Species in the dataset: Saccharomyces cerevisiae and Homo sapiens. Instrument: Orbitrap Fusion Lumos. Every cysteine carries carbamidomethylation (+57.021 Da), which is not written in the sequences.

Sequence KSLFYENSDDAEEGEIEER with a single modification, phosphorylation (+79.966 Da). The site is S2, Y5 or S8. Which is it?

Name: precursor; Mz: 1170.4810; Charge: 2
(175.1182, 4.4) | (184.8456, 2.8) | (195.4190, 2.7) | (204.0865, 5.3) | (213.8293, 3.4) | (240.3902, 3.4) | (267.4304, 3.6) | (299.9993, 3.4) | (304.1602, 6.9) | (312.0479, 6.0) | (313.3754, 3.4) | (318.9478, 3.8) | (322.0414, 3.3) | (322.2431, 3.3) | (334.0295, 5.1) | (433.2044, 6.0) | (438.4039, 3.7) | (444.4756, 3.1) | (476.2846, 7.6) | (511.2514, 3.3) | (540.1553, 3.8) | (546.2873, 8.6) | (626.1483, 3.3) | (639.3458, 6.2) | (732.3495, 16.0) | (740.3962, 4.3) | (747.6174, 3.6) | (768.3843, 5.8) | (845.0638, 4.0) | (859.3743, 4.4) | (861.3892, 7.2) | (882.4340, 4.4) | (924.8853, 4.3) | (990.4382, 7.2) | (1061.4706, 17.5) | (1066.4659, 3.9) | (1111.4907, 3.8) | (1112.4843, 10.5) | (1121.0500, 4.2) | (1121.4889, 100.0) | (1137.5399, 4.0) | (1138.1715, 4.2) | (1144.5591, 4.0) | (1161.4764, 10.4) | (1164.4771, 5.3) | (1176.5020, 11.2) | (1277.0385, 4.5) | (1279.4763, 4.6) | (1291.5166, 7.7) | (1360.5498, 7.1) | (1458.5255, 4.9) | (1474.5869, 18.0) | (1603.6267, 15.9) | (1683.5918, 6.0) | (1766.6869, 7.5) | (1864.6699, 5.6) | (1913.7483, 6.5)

S8 is the site: KSLFYENS(+79.97)DDAEEGEIEER. The site that agrees with b5 at 639.3458, b6 at 768.3843 and y12 at 1458.5255 is S8 and not Y5. Evidence: b4 at 476.2846, b5 at 639.3458 and b6 at 768.3843. Fits S8. Does not fit S2.

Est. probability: 99%
Identified fragments:
mz,ion
1121.4889,p-H3PO4++
1474.5869,y13-H3PO4
1061.4706,y9
732.3495,y6
1603.6267,y14-H3PO4
1176.5020,y10
1161.4764,p-H2O++
546.2873,y4
1291.5166,y11
476.2846,b4
1766.6869,y15-H3PO4
990.4382,y8
861.3892,y7
1360.5498,y12-H3PO4
304.1602,y2
1913.7483,y16-H3PO4
639.3458,b5
1683.5918,y14-H2O
433.2044,y3
768.3843,b6
1864.6699,y15
1164.4771,b9
1458.5255,y12
1279.4763,b10
175.1182,y1
882.4340,b7
740.3962,a6
1066.4659,b9-H3PO4
511.2514,internal SLFY